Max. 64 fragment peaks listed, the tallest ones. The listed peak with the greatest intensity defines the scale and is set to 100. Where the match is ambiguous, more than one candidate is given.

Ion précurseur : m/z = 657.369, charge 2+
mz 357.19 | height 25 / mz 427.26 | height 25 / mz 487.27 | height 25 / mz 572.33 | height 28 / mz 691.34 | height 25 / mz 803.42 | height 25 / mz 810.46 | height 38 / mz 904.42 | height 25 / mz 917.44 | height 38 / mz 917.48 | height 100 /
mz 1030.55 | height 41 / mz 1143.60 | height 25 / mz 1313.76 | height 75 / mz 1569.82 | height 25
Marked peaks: 803.42: y7, 917.44: y8, 1030.55: y9, 1143.60: y10
Assignment: VALLNIGEEEVK
Confidence in the match: 90%
Theoretical neutral mass: 1312.7238 Da
Intensity explained: 25%
Bonds covered: 4 of 11
From protein: Phosphate acyltransferase (plsX, P65737)
Location: 180-191
Species: Escherichia coli
Precursor neutral mass: 1312.723 Da
Residues the ladder does not order: V1-A2, I6-K12

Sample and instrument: A mycobacterial DNA-binding protein with a long lysine-rich intrinsically disordered region was analysed for post-translational modifications by limited trypsin proteolysis. The native mycobacterial protein was compared with a recombinant version expressed in E. coli, which lacked the lysine methylation. Enzymatic digestion was performed using trypsin. Spectrometer: TripleTOF 5600.